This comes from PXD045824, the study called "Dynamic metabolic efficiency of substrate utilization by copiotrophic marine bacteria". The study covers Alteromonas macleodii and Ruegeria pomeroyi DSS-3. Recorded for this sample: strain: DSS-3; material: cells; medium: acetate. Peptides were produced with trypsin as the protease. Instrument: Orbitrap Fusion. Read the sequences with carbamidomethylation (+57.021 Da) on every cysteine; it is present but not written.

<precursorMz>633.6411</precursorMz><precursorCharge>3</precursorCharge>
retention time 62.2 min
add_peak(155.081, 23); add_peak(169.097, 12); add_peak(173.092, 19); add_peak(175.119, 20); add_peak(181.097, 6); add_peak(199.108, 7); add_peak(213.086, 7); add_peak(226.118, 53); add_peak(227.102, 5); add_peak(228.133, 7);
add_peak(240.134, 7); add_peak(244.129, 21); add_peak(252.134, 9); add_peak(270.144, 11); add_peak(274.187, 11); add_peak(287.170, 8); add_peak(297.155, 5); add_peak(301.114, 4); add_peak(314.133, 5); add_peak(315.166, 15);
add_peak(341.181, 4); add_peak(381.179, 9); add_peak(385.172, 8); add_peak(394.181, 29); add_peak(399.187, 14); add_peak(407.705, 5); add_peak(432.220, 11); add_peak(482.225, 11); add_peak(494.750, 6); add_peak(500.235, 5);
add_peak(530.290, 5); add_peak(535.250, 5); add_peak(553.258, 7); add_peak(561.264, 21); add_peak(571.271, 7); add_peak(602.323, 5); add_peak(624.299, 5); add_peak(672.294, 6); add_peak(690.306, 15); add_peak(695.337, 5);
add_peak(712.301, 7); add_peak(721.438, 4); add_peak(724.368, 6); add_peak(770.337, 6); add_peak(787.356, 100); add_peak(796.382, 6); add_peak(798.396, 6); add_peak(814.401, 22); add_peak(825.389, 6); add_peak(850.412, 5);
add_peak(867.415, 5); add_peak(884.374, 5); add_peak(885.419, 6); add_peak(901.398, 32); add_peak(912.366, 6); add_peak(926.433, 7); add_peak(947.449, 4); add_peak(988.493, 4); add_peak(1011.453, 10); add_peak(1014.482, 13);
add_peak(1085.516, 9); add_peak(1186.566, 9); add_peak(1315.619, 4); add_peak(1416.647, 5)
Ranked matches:
#1 ATAAPATETALNPEEQER	99%
PTMs: none
Chemical formula: C78H127N23O32
Theoretical neutral mass: 1897.9017 Da
Share of listed intensity explained: 75%
Backbone bonds with an ion: 14 of 17
Protein match: Cytochrome c-type biogenesis protein (SPO1881, Q5LS87)
Taxon: Ruegeria pomeroyi
Neutral mass: 1897.901 Da
Order not shown by the fragments: A1-T2, P5-A6, Q16-E17
Matched peaks:
175.119 → y1 +R
432.220 → y3 +QE
561.264 → y4 +E
690.306 → y5 +E
787.356 → y6 +P
394.181 → y6(2+)
901.398 → y7 +N
1014.482 → y8 +L
1085.516 → y9 +A
1186.566 → y10 +T
1315.619 → y11 +E
1416.647 → y12 +T
173.092 → b2 +AT
244.129 → b3 +A
315.166 → b4 +A
672.294 → y5-H2O
770.337 → y6-NH3
385.172 → y6-H2O(2+)
884.374 → y7-NH3
155.081 → b2-H2O
226.118 → b3-H2O
297.155 → b4-H2O
695.337 → b8-H2O
796.382 → b9-H2O
867.415 → b10-H2O
287.170 → a4
169.097 → int. AP
199.108 → int. PE-CO
227.102 → int. PE
228.133 → int. LN
240.134 → int. AAP
252.134 → int. PAT-H2O
270.144 → int. PAT
341.181 → int. TAAP
399.187 → int. PATE
500.235 → int. PATET
571.271 → int. PATETA